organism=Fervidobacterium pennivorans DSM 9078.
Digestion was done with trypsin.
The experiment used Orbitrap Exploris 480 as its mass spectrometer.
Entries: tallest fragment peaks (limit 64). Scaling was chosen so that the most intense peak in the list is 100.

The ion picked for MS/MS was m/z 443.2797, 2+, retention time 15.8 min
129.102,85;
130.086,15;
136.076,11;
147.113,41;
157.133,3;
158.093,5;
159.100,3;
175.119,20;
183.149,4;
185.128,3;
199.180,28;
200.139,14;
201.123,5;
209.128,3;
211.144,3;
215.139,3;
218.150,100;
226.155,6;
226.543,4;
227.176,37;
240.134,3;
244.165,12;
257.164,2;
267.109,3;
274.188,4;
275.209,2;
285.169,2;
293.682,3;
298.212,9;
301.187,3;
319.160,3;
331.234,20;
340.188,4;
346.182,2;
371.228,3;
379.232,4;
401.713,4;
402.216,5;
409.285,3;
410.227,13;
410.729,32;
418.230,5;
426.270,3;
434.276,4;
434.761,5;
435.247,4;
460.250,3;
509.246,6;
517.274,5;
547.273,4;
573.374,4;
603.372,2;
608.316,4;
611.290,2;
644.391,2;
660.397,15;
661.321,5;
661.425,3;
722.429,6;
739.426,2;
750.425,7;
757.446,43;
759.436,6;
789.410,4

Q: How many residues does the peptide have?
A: A total of 8 residues.

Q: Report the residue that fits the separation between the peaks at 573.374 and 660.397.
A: The match is serine (S): gap 87.023, residue mass 87.032.

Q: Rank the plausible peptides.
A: KPSTVVVR
Conf.: high, 99%

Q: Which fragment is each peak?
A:
mz,ion
175.119,y1
274.188,y2
573.374,y5
660.397,y6
757.446,y7
379.232,y7^2+
226.155,b2
158.093,y1-17
257.164,y2-17
209.128,b2-17
434.276,prec-18^2+
434.761,prec-17^2+

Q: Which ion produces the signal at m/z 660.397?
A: The identity of the m/z 660.397 peak is y6: the last 6 residues (STVVVR), charge 1+.